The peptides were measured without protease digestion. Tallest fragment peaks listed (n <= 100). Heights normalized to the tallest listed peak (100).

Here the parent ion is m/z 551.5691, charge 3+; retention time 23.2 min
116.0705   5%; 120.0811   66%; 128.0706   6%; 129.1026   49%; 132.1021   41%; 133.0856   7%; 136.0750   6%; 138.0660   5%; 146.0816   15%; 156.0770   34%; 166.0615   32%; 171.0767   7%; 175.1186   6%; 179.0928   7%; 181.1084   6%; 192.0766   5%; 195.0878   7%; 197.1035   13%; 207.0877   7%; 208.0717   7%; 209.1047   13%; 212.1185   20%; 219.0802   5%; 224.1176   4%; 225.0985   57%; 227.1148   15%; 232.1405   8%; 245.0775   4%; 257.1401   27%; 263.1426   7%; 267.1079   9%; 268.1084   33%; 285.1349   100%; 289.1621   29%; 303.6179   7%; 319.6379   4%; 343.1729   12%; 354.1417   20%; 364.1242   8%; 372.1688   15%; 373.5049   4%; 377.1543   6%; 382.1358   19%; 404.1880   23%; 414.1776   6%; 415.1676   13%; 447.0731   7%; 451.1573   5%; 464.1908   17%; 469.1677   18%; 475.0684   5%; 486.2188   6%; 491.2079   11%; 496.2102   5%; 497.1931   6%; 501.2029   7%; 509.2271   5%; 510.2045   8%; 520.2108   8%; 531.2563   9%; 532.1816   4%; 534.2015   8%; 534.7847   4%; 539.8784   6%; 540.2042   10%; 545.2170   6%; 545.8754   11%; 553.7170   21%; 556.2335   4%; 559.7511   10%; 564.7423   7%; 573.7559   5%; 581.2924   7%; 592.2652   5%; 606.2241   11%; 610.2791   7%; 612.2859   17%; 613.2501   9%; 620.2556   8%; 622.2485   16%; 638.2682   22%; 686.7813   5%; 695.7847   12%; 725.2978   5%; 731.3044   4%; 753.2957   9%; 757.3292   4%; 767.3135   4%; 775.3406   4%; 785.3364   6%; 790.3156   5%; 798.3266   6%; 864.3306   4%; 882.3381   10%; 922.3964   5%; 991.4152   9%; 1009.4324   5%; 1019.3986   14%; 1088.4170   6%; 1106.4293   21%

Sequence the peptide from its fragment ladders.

The precursor, m/z 551.5691 with charge state 3+, has neutral mass 1651.685 Da.

The y-ion series, read from the C-terminus, with a start of 19.018 (water plus a proton):
y1 132.1021: +113.0843 = L/I
y2 263.1426: +131.0405 = M
y? 731.3044: +468.1618 = an unread stretch
How far from the last y ion to MH+? 921.39 = an unread stretch

b series, reading in from the N-terminus, initial value a proton (1.007):
b2 285.1349: +284.1276 = a gap that may be F + H (this step gives no order)
b3 372.1688: +87.0339 = S
b4 509.2271: +137.0583 = H
b5 638.2682: +129.0411 = E
b6 785.3364: +147.0682 = F
b7 922.3964: +137.0600 = H
b8 1009.4324: +87.0360 = S

Joining the ladders at b 1009.4324 and y 263.1426: 381.13 = an unread stretch

Result: {284.1276}SHEFHS{381.13}ML, incomplete where a mass is shown. Any L could be I.

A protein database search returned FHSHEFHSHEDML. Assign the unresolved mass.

Gap 284.1276 -> FH (284.127)
Gap 381.13 -> HED (381.128)
Its calculated mass is 1651.684 Da, and the precursor gives 1651.685.

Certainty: secure
Assigned peaks:
132.10 → y1
263.14 → y2
731.30 → y6
285.13 → b2
372.17 → b3
509.23 → b4
638.27 → b5
319.64 → b5++
785.34 → b6
922.40 → b7
1009.43 → b8
695.78 → b11++
620.26 → b5-H2O
991.42 → b8-H2O
496.21 → b8-H2O++
564.74 → b9-H2O++
686.78 → b11-H2O++
257.14 → a2
354.14 → int SHE
364.12 → int HED-H2O
382.14 → int HED
414.18 → int HEF
469.17 → int SHED
120.08 → immonium F